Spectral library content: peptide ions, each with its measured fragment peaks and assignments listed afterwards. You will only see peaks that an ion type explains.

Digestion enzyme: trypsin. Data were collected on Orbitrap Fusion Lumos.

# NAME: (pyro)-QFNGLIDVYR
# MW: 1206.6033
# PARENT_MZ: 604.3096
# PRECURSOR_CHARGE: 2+
mz[120.081] = 319 = immonium F
mz[136.076] = 216 = immonium Y
mz[143.118] = 62 = internal-GL-CO
mz[158.093] = 38 = y1-NH3+
mz[171.113] = 32 = internal-GL
mz[172.072] = 76 = internal-NG
mz[175.119] = 306 = y1+
mz[199.181] = 227 = internal-LI-CO
mz[201.124] = 68 = internal-ID-CO
mz[227.176] = 691 = internal-LI
mz[229.120] = 44 = internal-ID
mz[231.113] = 134 = a2+
mz[259.109] = 95 = b2+
mz[262.120] = 27 = internal-FN
mz[285.157] = 29 = internal-NGL
mz[321.157] = 85 = y2-NH3+
mz[338.184] = 135 = y2+
mz[373.153] = 416 = b3+
mz[402.177] = 34 = a4+
mz[412.161] = 28 = b4-H2O+
mz[430.175] = 605 = b4+
mz[437.254] = 297 = y3+
mz[515.266] = 96 = a5+
mz[543.262] = 43 = b5+
mz[552.283] = 431 = y4+
mz[665.369] = 999 = y5+
mz[778.456] = 112 = y6+
mz[835.477] = 183 = y7+
mz[1079.577] = 24 = y9-NH3+
$$$$
Probability: 99%